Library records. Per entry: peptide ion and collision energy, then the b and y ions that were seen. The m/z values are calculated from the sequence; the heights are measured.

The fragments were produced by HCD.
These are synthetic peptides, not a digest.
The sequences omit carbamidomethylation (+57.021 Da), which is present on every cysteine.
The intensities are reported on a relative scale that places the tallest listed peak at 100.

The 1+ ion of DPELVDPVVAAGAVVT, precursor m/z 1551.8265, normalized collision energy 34
m/z 213.087, intensità 17 (b2+)
m/z 342.130, intensità 100 (b3+)
m/z 455.214, intensità 83 (b4+)
m/z 554.282, intensità 94 (b5+)
m/z 669.309, intensità 48 (b6+)
m/z 766.362, intensità 8 (b7+)
m/z 865.430, intensità 16 (b8+)
m/z 964.499, intensità 14 (b9+)
m/z 1035.536, intensità 9 (b10+)
m/z 1106.573, intensità 5 (b11+)
m/z 1163.594, intensità 2 (b12+)
m/z 1234.631, intensità 2 (b13+)

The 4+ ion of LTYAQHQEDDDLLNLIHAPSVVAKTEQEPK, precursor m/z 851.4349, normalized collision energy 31
m/z 147.113, intensità 19 (y1+)
m/z 187.108, intensità 6 (y3++)
m/z 215.139, intensità 29 (b2+)
m/z 244.166, intensità 100 (y2+)
m/z 373.208, intensità 6 (y3+)
m/z 378.202, intensità 4 (b3+)
m/z 430.230, intensità 8 (y7++)
m/z 449.239, intensità 10 (b4+)
m/z 465.748, intensità 8 (y8++)
m/z 501.267, intensità 12 (y4+)
m/z 507.607, intensità 23 (y14+++)
m/z 515.282, intensità 12 (y9++)
m/z 545.302, intensità 12 (y15+++)
m/z 577.298, intensità 6 (b5+)
m/z 582.996, intensità 6 (y16+++)
m/z 601.260, intensità 6 (b10++)
m/z 621.011, intensità 10 (y17+++)
m/z 630.309, intensità 15 (y5+)
m/z 656.859, intensità 33 (y12++)
m/z 658.773, intensità 48 (b11++)
m/z 692.378, intensità 38 (y13++)
m/z 714.357, intensità 17 (b6+)
m/z 715.315, intensità 23 (b12++)
m/z 731.357, intensità 62 (y6+)
m/z 760.907, intensità 65 (y14++)
m/z 771.857, intensità 10 (b13++)
m/z 817.449, intensità 37 (y15++)
m/z 828.879, intensità 17 (b14++)
m/z 842.416, intensità 19 (b7+)
m/z 854.441, intensità 4 (y23+++)
m/z 859.452, intensità 29 (y7+)
m/z 873.991, intensità 6 (y16++)
m/z 885.421, intensità 19 (b15++)
m/z 930.489, intensità 38 (y8+)
m/z 931.013, intensità 35 (y17++)
m/z 942.814, intensità 10 (y25+++)
m/z 971.458, intensità 8 (b8+)
m/z 985.500, intensità 6 (y26+++)
m/z 987.555, intensità 6 (y18++)
m/z 1009.179, intensità 6 (y27+++)
m/z 1010.492, intensità 17 (b17++)
m/z 1029.557, intensità 19 (y9+)
m/z 1046.011, intensità 13 (b18++)
m/z 1063.533, intensità 10 (y28+++)
m/z 1086.485, intensità 10 (b9+)
m/z 1138.053, intensità 10 (b20++)
m/z 1201.512, intensità 6 (b10+)
m/z 1237.122, intensità 10 (b22++)
m/z 1272.640, intensità 10 (b23++)
m/z 1312.711, intensità 71 (y12+)
m/z 1316.539, intensità 38 (b11+)
m/z 1336.688, intensità 6 (b24++)
m/z 1383.748, intensità 21 (y13+)
m/z 1429.623, intensità 21 (b12+)
m/z 1520.807, intensità 8 (y14+)
m/z 1542.707, intensità 10 (b13+)
m/z 1656.750, intensità 6 (b14+)

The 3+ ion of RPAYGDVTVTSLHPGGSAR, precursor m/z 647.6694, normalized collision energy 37
m/z 175.119, intensità 13 (y1+)
m/z 254.161, intensità 2 (b2+)
m/z 272.646, intensità 6 (y6++)
m/z 273.145, intensità 2 (b5++)
m/z 330.659, intensità 2 (b6++)
m/z 333.188, intensità 1 (y3+)
m/z 341.175, intensità 7 (y7++)
m/z 390.210, intensità 2 (y4+)
m/z 430.717, intensità 9 (b8++)
m/z 447.231, intensità 10 (y5+)
m/z 480.251, intensità 2 (b9++)
m/z 491.757, intensità 2 (y10++)
m/z 530.775, intensità 3 (b10++)
m/z 541.291, intensità 2 (y11++)
m/z 544.284, intensità 100 (y6+)
m/z 545.283, intensità 25 (b5+)
m/z 660.310, intensità 23 (b6+)
m/z 681.343, intensità 19 (y7+)
m/z 759.378, intensità 10 (b7+)
m/z 794.427, intensità 6 (y8+)
m/z 844.424, intensità 1 (y17++)
m/z 860.426, intensità 17 (b8+)
m/z 881.459, intensità 8 (y9+)
m/z 959.495, intensità 6 (b9+)
m/z 982.506, intensità 12 (y10+)
m/z 1060.542, intensità 2 (b10+)
m/z 1081.575, intensità 2 (y11+)
m/z 1147.574, intensità 7 (b11+)
m/z 1260.658, intensità 12 (b12+)

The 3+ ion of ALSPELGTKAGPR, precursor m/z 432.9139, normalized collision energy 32
m/z 175.119, intensità 4 (y1+)
m/z 185.128, intensità 40 (b2+)
m/z 264.666, intensità 3 (y5++)
m/z 272.160, intensità 8 (b3+)
m/z 315.190, intensità 2 (y6++)
m/z 329.193, intensità 20 (y3+)
m/z 343.701, intensità 9 (y7++)
m/z 400.230, intensità 59 (y4+)
m/z 464.764, intensità 20 (y9++)
m/z 513.285, intensità 90 (b11++)
m/z 528.325, intensità 15 (y5+)
m/z 556.807, intensità 61 (y11++)
m/z 629.373, intensità 17 (y6+)
m/z 686.394, intensità 100 (y7+)
m/z 799.478, intensità 71 (y8+)
m/z 928.521, intensità 42 (y9+)
m/z 1025.563, intensità 4 (b11+)

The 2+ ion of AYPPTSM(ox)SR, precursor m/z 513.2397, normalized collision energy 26
m/z 235.108, intensità 3 (b2+)
m/z 347.663, intensità 3 (y6++)
m/z 396.189, intensità 100 (y7++)
m/z 694.319, intensità 6 (y6+)
m/z 791.372, intensità 9 (y7+)

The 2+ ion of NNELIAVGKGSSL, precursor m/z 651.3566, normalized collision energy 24
m/z 132.102, intensità 5 (y1+)
m/z 219.134, intensità 9 (y2+)
m/z 229.093, intensità 37 (b2+)
m/z 358.136, intensità 59 (b3+)
m/z 363.187, intensità 2 (y4+)
m/z 470.267, intensità 3 (b9++)
m/z 471.220, intensità 60 (b4+)
m/z 491.282, intensità 7 (y5+)
m/z 548.304, intensità 71 (y6+)
m/z 584.304, intensità 22 (b5+)
m/z 585.809, intensità 17 (b12++)
m/z 594.335, intensità 2 (y12++)
m/z 647.372, intensità 34 (y7+)
m/z 655.341, intensità 15 (b6+)
m/z 718.409, intensità 100 (y8+)
m/z 754.409, intensità 12 (b7+)
m/z 811.431, intensità 2 (b8+)
m/z 831.493, intensità 71 (y9+)
m/z 944.578, intensità 36 (y10+)
m/z 1073.620, intensità 13 (y11+)
m/z 1083.579, intensità 5 (b11+)
m/z 1170.611, intensità 4 (b12+)

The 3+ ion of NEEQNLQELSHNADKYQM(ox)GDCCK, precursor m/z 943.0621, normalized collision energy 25
m/z 244.093, intensità 100 (b2+)
m/z 373.135, intensità 46 (b3+)
m/z 467.174, intensità 38 (y3+)
m/z 501.194, intensità 23 (b4+)
m/z 603.241, intensità 23 (y9++)
m/z 615.237, intensità 15 (b5+)
m/z 639.223, intensità 8 (y5+)
m/z 696.273, intensità 8 (y11++)
m/z 728.321, intensità 31 (b6+)
m/z 753.294, intensità 23 (y12++)
m/z 786.258, intensità 15 (y6+)
m/z 821.824, intensità 23 (y13++)
m/z 856.380, intensità 38 (b7+)
m/z 865.340, intensità 46 (y14++)
m/z 914.316, intensità 15 (y7+)
m/z 921.882, intensità 38 (y15++)
m/z 957.435, intensità 8 (b16++)
m/z 986.403, intensità 54 (y16++)
m/z 1050.433, intensità 77 (y17++)
m/z 1077.380, intensità 15 (y8+)
m/z 1106.975, intensità 54 (y18++)
m/z 1163.996, intensità 85 (y19++)
m/z 1181.006, intensità 23 (b20++)
m/z 1205.475, intensità 15 (y9+)
m/z 1228.025, intensità 69 (y20++)
m/z 1261.021, intensità 23 (b21++)
m/z 1292.547, intensità 85 (y21++)

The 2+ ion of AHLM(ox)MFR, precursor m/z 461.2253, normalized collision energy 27
m/z 175.119, intensità 5 (y1+)
m/z 209.103, intensità 100 (b2+)
m/z 322.187, intensità 24 (y2+)
m/z 425.707, intensità 61 (y6++)
m/z 453.228, intensità 2 (y3+)
m/z 469.223, intensità 5 (b4+)
m/z 600.263, intensità 35 (y4+)
m/z 713.347, intensità 76 (y5+)

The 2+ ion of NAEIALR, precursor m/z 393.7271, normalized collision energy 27
m/z 175.119, intensità 21 (y1+)
m/z 186.087, intensità 36 (b2+)
m/z 236.666, intensità 3 (y4++)
m/z 288.203, intensità 20 (y2+)
m/z 315.130, intensità 20 (b3+)
m/z 359.240, intensità 63 (y3+)
m/z 472.324, intensità 83 (y4+)
m/z 601.367, intensità 100 (y5+)
m/z 672.404, intensità 17 (y6+)

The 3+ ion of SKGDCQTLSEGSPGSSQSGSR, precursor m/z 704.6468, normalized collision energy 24
m/z 216.134, intensità 2 (b2+)
m/z 319.172, intensità 2 (y3+)
m/z 389.163, intensità 1 (b7++)
m/z 406.204, intensità 3 (y4+)
m/z 431.704, intensità 100 (y9++)
m/z 445.705, intensità 1 (b8++)
m/z 475.220, intensità 9 (y10++)
m/z 489.221, intensità 2 (b9++)
m/z 503.731, intensità 3 (y11++)
m/z 534.263, intensità 3 (y5+)
m/z 553.743, intensità 3 (b10++)
m/z 568.252, intensità 2 (y12++)
m/z 582.253, intensità 7 (b11++)
m/z 611.768, intensità 6 (y13++)
m/z 621.295, intensità 5 (y6+)
m/z 625.770, intensità 15 (b12++)
m/z 674.296, intensità 2 (b13++)
m/z 676.272, intensità 3 (b6+)
m/z 702.807, intensità 1 (b14++)
m/z 708.327, intensità 5 (y7+)
m/z 746.323, intensità 2 (b15++)
m/z 765.349, intensità 9 (y8+)
m/z 777.320, intensità 4 (b7+)
m/z 862.401, intensità 61 (y9+)
m/z 890.404, intensità 9 (b8+)
m/z 949.433, intensità 4 (y10+)
m/z 977.436, intensità 4 (b9+)
m/z 1006.455, intensità 8 (y11+)
m/z 1106.478, intensità 6 (b10+)
m/z 1135.497, intensità 2 (y12+)
m/z 1163.500, intensità 5 (b11+)
m/z 1222.529, intensità 4 (y13+)
m/z 1250.532, intensità 24 (b12+)

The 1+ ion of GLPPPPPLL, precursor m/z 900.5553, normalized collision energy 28
m/z 268.166, intensità 1 (b3+)
m/z 342.239, intensità 3 (y3+)
m/z 365.218, intensità 2 (b4+)
m/z 439.292, intensità 13 (y4+)
m/z 462.271, intensità 2 (b5+)
m/z 536.344, intensità 65 (y5+)
m/z 633.397, intensità 25 (y6+)
m/z 730.450, intensità 100 (y7+)